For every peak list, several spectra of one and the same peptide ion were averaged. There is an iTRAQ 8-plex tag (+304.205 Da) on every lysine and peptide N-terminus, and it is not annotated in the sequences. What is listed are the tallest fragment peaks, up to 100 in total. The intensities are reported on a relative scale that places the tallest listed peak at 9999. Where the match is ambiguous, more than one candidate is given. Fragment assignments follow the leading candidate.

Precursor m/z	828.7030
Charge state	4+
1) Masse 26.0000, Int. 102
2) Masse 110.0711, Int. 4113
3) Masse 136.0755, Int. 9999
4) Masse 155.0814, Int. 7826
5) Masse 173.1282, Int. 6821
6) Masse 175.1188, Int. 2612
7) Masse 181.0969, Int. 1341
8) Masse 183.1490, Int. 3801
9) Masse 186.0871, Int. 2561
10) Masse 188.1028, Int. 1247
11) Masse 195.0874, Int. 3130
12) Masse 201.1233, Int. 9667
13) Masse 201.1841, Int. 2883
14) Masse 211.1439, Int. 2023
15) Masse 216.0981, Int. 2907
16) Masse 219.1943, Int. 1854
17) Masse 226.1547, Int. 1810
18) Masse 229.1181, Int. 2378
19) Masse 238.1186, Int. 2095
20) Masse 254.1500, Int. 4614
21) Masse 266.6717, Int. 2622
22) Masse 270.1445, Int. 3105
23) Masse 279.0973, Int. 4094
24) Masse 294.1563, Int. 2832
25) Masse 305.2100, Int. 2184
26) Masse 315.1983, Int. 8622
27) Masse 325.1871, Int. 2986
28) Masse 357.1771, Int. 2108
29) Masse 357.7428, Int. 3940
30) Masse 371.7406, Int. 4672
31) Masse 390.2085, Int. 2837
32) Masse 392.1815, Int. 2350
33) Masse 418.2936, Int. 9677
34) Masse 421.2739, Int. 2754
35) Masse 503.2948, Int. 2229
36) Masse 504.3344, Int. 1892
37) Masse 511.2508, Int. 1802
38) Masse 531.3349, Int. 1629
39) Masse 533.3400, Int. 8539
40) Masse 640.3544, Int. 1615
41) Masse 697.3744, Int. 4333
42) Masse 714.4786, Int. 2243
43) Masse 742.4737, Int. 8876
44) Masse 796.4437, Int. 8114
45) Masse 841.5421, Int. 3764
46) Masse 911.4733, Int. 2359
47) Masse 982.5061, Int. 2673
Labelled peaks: 110.0711 Imm-H, 136.0755 Imm-Y, 175.1188 y1, 254.1500 internal PGV, 294.1563 internal VGH, 305.2100 cleaved tag, 325.1871 internal NPL, 357.1771 internal VAAD, 390.2085 y3, 392.1815 internal LYD, 418.2936 b1, 503.2948 y4, 511.2508 internal PGVAAD, 640.3544 y5, 697.3744 y6, 714.4786 a4, 742.4737 b4, 796.4437 y7, 841.5421 b5, 911.4733 y8, 982.5061 y9
Peptide call: LNPLVSSLSLYDIANTPGVAADVGHINTR
ID confidence: highly likely, 90%
Alternatives: none
Modifications: only the fixed ones
Elemental formula: C139[13C]7H239N40[15N]O46
Calculated mass: 3310.7828 Da

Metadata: Sample origin: Arabidopsis thaliana. Fragmentation was done with HCD.